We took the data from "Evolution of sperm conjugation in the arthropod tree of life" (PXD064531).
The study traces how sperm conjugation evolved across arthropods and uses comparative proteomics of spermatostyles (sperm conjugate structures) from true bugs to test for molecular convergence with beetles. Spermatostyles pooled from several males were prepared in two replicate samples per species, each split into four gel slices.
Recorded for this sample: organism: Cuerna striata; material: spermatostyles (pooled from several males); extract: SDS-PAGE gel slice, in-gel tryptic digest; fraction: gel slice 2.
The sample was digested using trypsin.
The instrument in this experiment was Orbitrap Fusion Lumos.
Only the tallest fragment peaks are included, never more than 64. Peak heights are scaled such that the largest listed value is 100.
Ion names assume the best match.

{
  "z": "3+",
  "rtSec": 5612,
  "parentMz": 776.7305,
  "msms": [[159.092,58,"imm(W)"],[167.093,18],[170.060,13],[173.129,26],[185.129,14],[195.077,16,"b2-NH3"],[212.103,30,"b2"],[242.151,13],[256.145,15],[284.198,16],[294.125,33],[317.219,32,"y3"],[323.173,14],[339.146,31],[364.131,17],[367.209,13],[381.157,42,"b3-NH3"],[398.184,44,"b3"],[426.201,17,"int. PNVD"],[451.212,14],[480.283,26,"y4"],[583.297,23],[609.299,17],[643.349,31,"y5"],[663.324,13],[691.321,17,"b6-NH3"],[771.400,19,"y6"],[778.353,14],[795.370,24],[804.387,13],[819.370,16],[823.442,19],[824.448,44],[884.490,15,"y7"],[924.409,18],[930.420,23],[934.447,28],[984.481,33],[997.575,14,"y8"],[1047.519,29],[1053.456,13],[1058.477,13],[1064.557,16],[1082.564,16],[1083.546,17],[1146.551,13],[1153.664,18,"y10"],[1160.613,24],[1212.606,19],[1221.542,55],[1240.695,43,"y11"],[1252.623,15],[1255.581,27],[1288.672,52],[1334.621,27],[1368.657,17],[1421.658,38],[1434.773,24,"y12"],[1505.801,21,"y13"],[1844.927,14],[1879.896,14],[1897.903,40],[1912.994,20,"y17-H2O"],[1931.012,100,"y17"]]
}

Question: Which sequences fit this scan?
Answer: NPWPNVDAH[Carbamidomethyl]SGVLLQYYGLK - 85%

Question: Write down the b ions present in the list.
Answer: b2 and b3.

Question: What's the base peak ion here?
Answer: The ion y17 gives the peak at m/z 1931.012; it corresponds to the last 17 residues (PNVDAHSGVLLQYYGLK), charge 1+.

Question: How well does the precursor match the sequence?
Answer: The m/z should be 776.7306 in theory, so the error is -0.1 ppm.

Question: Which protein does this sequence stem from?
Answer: Citrate synthase (g.47392, A0A1B6ERI7, Cuerna arida), residues 418 to 437; it is shared, with other genes numbering 1.